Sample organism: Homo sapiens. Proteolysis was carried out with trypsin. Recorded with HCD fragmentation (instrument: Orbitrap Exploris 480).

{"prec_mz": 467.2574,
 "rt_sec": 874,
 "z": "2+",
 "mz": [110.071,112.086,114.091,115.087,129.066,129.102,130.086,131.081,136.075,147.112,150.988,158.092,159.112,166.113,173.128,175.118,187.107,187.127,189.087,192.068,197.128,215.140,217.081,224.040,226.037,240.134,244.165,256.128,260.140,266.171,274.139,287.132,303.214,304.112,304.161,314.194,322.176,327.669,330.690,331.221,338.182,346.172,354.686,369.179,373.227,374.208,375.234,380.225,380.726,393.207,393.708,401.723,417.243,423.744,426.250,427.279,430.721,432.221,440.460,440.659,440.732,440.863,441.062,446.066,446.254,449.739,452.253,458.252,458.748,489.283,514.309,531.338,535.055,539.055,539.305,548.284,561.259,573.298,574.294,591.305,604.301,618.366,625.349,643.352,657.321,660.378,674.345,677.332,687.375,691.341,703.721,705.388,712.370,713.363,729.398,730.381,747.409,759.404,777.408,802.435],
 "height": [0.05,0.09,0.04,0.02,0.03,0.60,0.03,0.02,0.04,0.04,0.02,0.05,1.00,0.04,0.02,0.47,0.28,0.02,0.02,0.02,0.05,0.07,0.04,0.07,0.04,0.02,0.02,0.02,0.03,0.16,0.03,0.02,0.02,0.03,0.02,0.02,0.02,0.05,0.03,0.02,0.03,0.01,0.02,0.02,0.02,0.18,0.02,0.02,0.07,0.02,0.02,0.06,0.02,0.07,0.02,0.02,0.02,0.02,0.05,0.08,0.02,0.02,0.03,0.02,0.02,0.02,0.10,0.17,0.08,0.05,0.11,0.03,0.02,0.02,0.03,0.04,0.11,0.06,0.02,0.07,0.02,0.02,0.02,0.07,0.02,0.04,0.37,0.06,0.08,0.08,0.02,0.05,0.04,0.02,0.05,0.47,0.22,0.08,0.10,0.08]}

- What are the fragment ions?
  {"y1": 175.12, "y2": 331.22, "y4": 531.34, "y4++": 266.17, "y5": 660.38, "y5++": 330.69, "y6": 747.41, "y6++": 374.21, "y7++": 423.74, "b2": 187.11, "b3": 274.14, "b7": 759.40, "y1-NH3": 158.09, "y2-NH3": 314.19, "y3-NH3": 427.28, "y4-NH3": 514.31, "y5-NH3": 643.35, "y5-NH3++": 322.18, "y6-H2O": 729.40, "y6-NH3": 730.38, "b3-H2O": 256.13, "a2": 159.11, "precursor-H2O++": 458.25, "precursor-NH3++": 458.75, "internal SE-CO": 189.09, "internal SE": 217.08, "internal SES": 304.11, "imm R-NH3": 112.09}

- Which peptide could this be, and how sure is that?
  1. SVSESLRR, probability 99%
Probable co-eluting peptide: MKLEQER (2+, m/z 467.24): b2 260.14, y2 304.16, b3 373.23, y3 432.22, y4 561.26, y5 674.35, y6 802.44